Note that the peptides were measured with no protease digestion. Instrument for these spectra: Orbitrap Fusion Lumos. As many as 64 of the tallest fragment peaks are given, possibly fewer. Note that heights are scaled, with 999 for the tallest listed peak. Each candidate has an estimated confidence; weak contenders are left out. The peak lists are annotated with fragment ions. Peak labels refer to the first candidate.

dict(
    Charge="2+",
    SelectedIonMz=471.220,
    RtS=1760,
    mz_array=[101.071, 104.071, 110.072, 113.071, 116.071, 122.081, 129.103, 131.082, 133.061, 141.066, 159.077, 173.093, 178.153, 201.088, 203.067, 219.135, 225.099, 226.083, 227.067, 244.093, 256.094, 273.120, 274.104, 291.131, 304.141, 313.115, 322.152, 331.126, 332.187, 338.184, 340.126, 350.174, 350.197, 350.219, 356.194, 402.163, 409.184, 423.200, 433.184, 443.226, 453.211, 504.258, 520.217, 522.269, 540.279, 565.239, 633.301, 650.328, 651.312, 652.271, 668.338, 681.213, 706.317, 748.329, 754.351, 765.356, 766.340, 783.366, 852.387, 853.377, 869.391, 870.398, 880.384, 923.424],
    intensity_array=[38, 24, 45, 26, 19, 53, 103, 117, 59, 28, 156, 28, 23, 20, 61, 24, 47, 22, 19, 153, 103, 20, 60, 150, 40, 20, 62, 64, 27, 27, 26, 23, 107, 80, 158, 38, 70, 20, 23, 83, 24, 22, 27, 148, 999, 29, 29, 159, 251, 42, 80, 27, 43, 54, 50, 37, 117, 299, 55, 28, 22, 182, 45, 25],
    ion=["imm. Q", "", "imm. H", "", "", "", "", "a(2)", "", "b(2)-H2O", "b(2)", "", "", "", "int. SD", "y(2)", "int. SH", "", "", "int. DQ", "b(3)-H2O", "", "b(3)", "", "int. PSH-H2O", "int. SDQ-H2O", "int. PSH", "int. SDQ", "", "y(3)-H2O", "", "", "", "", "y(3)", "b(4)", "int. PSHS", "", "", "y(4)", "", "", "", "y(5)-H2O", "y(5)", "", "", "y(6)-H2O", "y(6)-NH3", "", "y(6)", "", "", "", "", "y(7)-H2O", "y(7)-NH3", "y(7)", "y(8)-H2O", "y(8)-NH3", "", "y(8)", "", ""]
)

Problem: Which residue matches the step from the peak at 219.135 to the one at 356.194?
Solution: It works out to 137.059, which fits histidine (H) (residue mass 137.059).

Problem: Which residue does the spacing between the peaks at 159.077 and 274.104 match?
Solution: Gap 115.027: aspartate (D), residue mass 115.027.

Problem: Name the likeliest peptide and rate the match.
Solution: ASDQPSHSL (99%)

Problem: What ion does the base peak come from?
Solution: m/z 540.279 is due to y(5), that is, the last 5 residues (PSHSL), charge 1+.

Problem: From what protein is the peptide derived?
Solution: Partitioning defective 3 homolog (PARD3, Q8TEW0), residues 966 to 974.